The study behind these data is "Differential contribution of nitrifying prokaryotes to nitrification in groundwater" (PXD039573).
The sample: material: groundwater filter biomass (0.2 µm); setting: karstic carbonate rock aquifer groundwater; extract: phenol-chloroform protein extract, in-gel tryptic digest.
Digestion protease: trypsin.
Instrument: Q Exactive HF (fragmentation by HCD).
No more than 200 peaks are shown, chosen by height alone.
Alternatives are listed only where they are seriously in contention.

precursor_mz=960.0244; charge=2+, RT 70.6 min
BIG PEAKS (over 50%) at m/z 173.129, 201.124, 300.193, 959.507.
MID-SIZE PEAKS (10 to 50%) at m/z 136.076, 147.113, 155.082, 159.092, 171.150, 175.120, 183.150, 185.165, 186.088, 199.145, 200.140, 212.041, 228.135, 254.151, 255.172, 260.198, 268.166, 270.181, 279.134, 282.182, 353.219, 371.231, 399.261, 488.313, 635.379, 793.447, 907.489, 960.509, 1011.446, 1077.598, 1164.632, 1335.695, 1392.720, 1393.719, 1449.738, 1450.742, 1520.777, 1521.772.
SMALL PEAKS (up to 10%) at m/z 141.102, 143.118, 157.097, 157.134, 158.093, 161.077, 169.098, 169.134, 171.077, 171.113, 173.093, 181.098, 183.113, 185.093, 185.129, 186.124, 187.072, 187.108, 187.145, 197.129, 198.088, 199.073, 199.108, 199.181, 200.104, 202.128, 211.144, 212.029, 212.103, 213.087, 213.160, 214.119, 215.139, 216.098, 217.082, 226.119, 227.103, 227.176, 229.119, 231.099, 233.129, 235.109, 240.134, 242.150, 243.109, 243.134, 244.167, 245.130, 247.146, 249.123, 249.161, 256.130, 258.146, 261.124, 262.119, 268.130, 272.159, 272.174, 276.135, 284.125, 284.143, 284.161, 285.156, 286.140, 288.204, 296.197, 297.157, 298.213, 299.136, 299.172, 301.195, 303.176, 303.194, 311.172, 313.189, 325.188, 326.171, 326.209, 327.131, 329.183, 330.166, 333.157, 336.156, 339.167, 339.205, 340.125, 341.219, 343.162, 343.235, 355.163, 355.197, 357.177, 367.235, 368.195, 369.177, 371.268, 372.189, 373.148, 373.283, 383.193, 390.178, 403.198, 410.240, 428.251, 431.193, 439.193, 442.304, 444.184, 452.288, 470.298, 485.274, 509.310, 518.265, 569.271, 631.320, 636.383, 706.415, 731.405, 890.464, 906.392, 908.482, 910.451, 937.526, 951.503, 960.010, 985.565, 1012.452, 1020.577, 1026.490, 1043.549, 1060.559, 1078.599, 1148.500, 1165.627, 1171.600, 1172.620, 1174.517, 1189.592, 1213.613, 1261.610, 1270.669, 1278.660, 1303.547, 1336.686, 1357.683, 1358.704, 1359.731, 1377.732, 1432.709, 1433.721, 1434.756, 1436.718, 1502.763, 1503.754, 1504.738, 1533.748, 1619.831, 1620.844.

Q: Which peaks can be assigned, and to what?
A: 147.113 (y1); 260.198 (y2); 373.283 (y3); 488.313 (y4); 635.379 (y5); 706.415 (y6); 793.447 (y7); 907.489 (y8); 1020.577 (y9); 1077.598 (y10); 1164.632 (y11); 1335.695 (y13); 1392.720 (y14); 1449.738 (y15); 1520.777 (y16); 1619.831 (y17); 201.124 (b2); 300.193 (b3); 399.261 (b4); 470.298 (b5); 1213.613 (b14); 890.464 (y8-NH3); 1432.709 (y15-NH3); 1502.763 (y16-H2O); 1503.754 (y16-NH3); 183.113 (b2-H2O); 282.182 (b3-H2O); 452.288 (b5-H2O); 509.310 (b6-H2O); 173.129 (a2); 371.268 (a4); 442.304 (a5); 951.503 (parent-NH3²⁺); 143.118 (internal VA-CO); 171.113 (internal VA); 171.150 (internal VV-CO); 186.088 (internal AGG); 199.145 (internal VV); 199.181 (internal LL-CO); 200.140 (internal LN-CO); 227.176 (internal LL); 228.135 (internal LN); 229.119 (internal DL); 240.134 (internal SGL-H2O); 243.109 (internal AGGG); 258.146 (internal SGL); 270.181 (internal VVA); 285.156 (internal GLN); 298.213 (internal VVV); 372.189 (internal NSGL); 202.128 (b2 13C); 301.195 (b3 13C); 636.383 (y5 13C); 1078.599 (y10 13C); 1165.627 (y11 13C); 1393.719 (y14 13C); 1433.721 (y15-NH3 13C); 1450.742 (y15 13C); 1521.772 (y16 13C); 1620.844 (y17 13C)

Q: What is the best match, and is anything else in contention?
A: TVVVAGGGNSGLNSAFDLLK
Conf.: 0.99
Alternative assignments: none in contention

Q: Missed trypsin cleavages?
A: The peptide contains none.

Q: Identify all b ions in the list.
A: b2, b3, b4, b5 and b14.

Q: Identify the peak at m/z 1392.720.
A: At m/z 1392.720 the ion is y14, which denotes the last 14 residues (GGNSGLNSAFDLLK), charge 1+.

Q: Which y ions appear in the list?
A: y1, y2, y3, y4, y5, y6, y7, y8, y9, y10, y11, y13, y14, y15, y16 and y17.